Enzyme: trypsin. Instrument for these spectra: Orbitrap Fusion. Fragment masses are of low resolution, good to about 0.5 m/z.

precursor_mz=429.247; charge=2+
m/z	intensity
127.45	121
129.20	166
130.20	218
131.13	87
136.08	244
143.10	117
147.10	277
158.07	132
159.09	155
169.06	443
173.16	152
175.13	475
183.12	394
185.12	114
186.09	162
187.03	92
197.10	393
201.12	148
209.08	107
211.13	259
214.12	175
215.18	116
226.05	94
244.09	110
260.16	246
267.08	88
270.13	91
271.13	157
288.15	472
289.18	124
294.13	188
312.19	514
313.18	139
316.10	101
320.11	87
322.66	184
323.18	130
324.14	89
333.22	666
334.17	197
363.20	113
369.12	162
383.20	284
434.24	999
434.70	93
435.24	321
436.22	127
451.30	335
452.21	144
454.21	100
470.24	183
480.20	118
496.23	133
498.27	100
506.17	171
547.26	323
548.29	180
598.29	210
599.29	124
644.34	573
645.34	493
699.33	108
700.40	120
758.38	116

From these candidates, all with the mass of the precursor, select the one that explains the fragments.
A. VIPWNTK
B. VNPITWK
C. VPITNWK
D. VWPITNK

VNPITWK, option B. Per candidate, the matched b and y ions number 6 for A, 8 for B, 5 for C and 4 for D.

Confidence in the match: 0.99
Fragment annotation:
y1: 147.10
y2: 333.22
y3: 434.24
y4: 547.26
y5: 644.34
y5²⁺: 322.66
y6: 758.38
b2: 214.12
b2-NH3: 197.10
b3-NH3: 294.13
a2: 186.09
imm W: 159.09